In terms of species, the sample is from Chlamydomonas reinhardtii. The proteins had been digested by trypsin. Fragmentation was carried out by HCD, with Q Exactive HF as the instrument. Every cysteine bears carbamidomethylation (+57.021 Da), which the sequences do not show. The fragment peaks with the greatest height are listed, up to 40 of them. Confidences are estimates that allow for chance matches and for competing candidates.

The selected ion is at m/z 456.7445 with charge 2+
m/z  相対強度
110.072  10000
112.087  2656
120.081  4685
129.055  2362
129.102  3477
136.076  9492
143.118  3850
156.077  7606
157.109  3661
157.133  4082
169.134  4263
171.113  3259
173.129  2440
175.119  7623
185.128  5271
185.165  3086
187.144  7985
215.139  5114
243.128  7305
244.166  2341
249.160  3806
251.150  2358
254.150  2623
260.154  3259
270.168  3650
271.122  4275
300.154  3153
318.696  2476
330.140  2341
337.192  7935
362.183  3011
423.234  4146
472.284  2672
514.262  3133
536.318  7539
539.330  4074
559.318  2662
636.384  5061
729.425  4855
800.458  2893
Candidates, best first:
  ADLVALSSH | 0.55
  something unlisted | 0.45
Neutral mass: 911.474 Da
Annotation: 110.07 [imm(H)]; 156.08 [y1]; 300.15 [b3]; 330.14 [y3]; 514.26 [y5]